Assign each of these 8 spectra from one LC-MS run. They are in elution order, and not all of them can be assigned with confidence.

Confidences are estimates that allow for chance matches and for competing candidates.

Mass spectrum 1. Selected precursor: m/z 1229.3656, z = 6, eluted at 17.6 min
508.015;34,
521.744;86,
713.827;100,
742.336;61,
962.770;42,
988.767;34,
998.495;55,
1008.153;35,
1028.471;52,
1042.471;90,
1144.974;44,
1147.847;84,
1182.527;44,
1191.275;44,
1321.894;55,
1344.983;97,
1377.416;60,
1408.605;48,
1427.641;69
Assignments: no ion series assigned
Possible peptides: no peptide assigned

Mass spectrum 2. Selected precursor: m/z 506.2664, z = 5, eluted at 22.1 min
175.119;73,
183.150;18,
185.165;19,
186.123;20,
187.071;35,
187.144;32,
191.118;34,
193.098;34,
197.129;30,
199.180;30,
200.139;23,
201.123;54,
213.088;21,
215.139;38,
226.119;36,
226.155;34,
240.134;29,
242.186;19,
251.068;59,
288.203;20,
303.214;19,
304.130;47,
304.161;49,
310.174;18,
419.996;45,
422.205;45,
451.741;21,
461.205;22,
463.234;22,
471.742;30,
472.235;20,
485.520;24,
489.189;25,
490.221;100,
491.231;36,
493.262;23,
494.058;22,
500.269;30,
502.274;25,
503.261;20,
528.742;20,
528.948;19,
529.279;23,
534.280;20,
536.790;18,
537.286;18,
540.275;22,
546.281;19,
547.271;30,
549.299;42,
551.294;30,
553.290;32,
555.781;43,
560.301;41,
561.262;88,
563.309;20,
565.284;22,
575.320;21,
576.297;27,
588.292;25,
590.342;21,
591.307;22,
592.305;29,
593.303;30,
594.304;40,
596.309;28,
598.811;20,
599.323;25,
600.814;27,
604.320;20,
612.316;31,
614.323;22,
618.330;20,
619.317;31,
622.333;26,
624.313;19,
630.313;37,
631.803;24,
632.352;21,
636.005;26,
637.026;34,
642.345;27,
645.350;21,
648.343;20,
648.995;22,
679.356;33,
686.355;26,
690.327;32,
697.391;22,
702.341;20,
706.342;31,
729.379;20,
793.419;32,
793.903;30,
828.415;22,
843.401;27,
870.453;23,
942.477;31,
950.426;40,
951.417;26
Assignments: no ion series assigned
Possible peptides: unassigned

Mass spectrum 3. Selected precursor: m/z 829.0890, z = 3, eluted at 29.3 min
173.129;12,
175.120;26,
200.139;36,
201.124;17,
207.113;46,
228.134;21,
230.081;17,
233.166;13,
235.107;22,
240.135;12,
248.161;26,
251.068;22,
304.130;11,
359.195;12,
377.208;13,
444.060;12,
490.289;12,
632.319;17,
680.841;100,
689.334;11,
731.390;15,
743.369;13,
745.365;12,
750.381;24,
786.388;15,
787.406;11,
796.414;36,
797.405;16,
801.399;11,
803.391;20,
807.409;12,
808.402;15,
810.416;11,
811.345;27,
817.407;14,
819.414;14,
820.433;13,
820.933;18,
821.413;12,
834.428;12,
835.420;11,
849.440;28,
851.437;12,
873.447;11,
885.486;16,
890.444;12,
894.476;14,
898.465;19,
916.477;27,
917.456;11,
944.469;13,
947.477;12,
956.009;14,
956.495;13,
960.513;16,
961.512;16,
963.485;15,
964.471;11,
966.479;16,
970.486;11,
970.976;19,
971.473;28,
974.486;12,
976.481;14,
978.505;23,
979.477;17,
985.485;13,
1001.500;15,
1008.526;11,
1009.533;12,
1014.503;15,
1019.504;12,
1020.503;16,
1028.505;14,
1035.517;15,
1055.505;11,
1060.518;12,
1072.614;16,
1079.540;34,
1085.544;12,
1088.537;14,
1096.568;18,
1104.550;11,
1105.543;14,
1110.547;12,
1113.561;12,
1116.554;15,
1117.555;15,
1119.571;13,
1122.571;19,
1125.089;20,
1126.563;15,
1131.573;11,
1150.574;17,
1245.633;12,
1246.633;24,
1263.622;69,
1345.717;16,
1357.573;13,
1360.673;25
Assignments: 175.12: y1 +R; 978.51: y8; 797.41: y13^2; 947.48: y16^2 +RGS; 1263.62: b12; 632.32: b12^2; 1360.67: b13 +P; 680.84: b13^2; 787.41: b8-H2O; 1245.63: b12-H2O; 745.37: b14-H2O^2; 944.47: b18-H2O^2; 1001.50: b19-H2O^2
Possible peptides:
  GSSFRGRGSTNRPFLTPSNQYR	less likely, 35%
Probably mixed in: AYGPGLEKGFVNQNNEFKIETK/3 at m/z 828.42, with 235.11: b2; 248.16: y2; 873.45: b9; 1008.53: y8; 1020.50: b10; 1119.57: b11; 1122.57: y9

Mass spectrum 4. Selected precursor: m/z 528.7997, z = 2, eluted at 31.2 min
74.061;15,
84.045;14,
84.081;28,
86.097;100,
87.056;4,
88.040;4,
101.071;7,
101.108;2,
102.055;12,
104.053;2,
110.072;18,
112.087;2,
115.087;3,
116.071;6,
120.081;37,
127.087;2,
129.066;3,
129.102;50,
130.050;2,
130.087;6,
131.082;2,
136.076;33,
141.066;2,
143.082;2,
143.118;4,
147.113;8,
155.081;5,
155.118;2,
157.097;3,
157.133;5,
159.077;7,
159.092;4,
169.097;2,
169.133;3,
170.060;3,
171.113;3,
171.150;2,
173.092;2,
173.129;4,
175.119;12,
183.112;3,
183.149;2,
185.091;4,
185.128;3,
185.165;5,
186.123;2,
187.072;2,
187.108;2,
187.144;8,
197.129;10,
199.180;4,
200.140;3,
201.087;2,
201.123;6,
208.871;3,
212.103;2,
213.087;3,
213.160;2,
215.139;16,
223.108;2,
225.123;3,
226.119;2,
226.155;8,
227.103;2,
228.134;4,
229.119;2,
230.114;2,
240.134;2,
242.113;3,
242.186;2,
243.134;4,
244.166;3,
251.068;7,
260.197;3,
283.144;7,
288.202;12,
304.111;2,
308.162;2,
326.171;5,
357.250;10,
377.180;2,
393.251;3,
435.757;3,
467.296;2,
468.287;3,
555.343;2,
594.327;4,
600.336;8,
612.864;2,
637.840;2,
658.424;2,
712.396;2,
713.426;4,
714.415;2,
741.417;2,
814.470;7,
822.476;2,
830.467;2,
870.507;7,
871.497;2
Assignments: 260.20: y2 +KL; 357.25: y3 +P; 600.34: y5 +DQ; 713.43: y6 +L; 814.47: y7 +T; 243.13: b2 +EL; 242.19: y2-H2O; 467.30: y4-H2O; 468.29: y4-NH3; 225.12: b2-H2O; 326.17: b3-H2O; 102.06: a1; 215.14: a2; 74.06: T immonium; 84.05: E-H2O immonium; 84.08: K-NH3 immonium; 86.10: L/I immonium; 88.04: D immonium; 101.07: Q immonium; 101.11: K immonium
Possible peptides:
  ELTLDQPKL	more likely than not, 75%

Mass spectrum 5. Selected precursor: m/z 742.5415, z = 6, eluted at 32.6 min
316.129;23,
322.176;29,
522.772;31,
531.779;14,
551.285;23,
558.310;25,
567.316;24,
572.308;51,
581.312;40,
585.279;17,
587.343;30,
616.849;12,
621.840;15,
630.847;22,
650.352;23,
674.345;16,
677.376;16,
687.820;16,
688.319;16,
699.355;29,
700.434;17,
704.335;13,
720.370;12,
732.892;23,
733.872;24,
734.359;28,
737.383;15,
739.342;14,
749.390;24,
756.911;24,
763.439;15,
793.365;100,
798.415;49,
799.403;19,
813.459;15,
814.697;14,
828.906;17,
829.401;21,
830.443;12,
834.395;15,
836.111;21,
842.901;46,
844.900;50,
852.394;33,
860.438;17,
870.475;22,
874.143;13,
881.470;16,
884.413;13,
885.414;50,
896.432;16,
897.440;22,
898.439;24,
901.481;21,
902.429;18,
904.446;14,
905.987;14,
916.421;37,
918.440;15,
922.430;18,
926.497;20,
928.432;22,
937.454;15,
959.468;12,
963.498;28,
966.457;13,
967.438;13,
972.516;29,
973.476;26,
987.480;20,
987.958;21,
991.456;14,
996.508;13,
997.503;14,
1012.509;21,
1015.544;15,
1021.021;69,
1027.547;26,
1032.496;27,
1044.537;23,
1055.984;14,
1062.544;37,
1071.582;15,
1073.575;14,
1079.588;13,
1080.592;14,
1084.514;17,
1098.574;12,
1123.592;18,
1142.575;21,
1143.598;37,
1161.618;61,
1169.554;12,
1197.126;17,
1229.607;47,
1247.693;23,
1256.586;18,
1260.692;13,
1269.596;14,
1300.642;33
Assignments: 587.34: y5; 700.43: y6 +L; 1247.69: y11; 1015.54: y19^2; 677.38: y19^3; 1123.59: y21^2 +TD; 749.39: y21^3; 1197.13: y22^2 +F; 798.42: y22^3; 836.11: y23^3 +I; 687.82: b12^2; 793.37: b14^2 +PN; 842.90: b15^2 +V; 916.42: b16^2 +M(ox); 567.32: y10-NH3^2; 1269.60: b11-H2O; 834.40: b15-NH3^2; 688.32: b12^2 isotope
Possible peptides:
  VFDEKNGDRPESPNVM(ox)IIFTDGGTHKSSKPYSTVLPTLEK	highly likely, 90%

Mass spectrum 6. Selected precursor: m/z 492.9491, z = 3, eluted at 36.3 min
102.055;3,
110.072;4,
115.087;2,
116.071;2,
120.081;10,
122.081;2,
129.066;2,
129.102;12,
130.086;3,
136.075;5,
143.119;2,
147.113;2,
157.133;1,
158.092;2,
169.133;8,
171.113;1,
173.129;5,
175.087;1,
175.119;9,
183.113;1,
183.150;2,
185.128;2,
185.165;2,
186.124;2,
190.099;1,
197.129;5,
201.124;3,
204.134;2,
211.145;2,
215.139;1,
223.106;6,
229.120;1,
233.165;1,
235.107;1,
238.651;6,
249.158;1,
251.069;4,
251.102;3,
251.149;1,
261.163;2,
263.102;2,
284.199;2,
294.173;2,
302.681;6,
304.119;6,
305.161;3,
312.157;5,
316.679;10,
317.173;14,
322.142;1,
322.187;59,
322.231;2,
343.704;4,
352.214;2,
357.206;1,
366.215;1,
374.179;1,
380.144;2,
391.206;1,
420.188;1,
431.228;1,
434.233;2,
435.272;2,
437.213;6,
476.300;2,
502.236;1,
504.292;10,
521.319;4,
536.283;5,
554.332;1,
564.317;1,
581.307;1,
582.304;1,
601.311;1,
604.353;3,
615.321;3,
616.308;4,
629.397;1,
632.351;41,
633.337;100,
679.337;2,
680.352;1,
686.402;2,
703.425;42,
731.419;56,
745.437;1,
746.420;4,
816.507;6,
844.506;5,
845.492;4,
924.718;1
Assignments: 175.12: y1 +R; 322.19: y2 +F; 437.21: y3 +D; 536.28: y4 +V; 633.34: y5 +P; 317.17: y5^2; 746.42: y6 +I; 845.49: y7 +V; 391.21: b3 +ARY; 504.29: b4 +I; 632.35: b5 +Q; 316.68: b5^2; 731.42: b6 +V; 366.22: b6^2; 844.51: b7 +I; 158.09: y1-NH3; 305.16: y2-NH3; 420.19: y3-NH3; 616.31: y5-NH3; 374.18: b3-NH3; 615.32: b5-NH3; 357.21: b6-H2O^2; 476.30: a4; 604.35: a5; 703.43: a6; 816.51: a7; 169.13: internal PV-CO; 183.15: internal IP-CO; 197.13: internal PV; 211.15: internal IP; 235.11: internal DF-CO; 263.10: internal DF; 312.16: internal PVD; 120.08: F immonium; 136.08: Y immonium
Possible peptides:
  ARYIQVIPVDFR	almost certain, 99%

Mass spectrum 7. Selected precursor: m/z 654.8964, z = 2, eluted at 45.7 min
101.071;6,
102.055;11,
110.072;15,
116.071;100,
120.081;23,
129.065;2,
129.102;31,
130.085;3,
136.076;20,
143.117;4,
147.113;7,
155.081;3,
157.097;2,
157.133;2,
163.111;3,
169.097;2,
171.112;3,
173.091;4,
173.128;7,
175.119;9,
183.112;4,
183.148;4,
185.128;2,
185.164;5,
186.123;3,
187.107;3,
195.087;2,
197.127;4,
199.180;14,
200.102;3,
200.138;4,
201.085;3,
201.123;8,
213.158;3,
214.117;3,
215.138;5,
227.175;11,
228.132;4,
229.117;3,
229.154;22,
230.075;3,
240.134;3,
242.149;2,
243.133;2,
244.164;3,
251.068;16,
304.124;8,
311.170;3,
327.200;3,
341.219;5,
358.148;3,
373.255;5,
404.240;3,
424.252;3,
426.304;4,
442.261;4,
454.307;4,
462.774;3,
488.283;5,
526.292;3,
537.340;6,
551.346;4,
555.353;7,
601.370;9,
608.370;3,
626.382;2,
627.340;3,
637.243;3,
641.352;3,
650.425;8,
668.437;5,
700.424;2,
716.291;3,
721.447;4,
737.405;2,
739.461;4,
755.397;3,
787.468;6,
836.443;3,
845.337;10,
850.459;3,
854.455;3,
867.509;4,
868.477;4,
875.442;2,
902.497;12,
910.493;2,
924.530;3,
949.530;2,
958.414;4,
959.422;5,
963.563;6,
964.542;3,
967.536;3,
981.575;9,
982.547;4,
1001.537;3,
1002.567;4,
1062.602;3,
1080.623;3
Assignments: no ion series assigned
Possible peptides: unassigned
Part of the spectrum fits: GHYTEGAELVDSVLDVVR/3 at m/z 653.67, with 175.12: y1; 195.09: b2; 358.15: b3; 373.26: y3; 488.28: y4; 601.37: y5; 787.47: y7; 845.34: b8; 902.50: y8

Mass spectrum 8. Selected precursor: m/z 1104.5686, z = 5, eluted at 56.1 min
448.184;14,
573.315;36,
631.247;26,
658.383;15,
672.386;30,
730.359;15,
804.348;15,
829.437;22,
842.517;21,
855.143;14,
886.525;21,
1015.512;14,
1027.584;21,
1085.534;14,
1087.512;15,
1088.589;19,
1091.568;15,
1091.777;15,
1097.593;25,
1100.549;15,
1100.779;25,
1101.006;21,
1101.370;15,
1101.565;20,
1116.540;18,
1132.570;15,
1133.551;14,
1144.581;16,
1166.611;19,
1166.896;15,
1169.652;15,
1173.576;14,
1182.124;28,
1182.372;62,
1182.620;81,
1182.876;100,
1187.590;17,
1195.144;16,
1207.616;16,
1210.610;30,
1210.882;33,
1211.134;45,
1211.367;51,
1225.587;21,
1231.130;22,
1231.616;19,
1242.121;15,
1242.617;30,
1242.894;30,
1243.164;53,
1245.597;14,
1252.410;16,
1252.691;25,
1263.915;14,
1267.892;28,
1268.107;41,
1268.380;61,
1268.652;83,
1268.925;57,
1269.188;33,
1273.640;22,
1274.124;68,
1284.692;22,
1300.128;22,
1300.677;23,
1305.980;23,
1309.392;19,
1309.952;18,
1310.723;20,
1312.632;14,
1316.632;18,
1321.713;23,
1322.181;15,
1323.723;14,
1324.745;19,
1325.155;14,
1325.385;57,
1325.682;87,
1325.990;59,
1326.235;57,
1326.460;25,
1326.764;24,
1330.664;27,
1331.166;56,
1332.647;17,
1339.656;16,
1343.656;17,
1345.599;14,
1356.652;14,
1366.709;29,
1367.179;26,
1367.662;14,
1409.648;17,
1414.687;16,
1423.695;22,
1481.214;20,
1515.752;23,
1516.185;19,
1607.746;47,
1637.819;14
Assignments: no ion series assigned
Possible peptides: unassigned

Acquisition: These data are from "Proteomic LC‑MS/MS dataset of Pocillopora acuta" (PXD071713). The origin of the sample is Pocillopora acuta. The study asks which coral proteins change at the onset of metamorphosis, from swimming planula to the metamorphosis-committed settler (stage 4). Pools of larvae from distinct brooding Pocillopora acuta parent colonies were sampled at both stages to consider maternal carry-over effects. Conditions of this sample: material: whole larvae (pool of 10); time: planula larva. Proteolytic enzyme: trypsin. Which instrument and fragmentation? Q Exactive HF and HCD.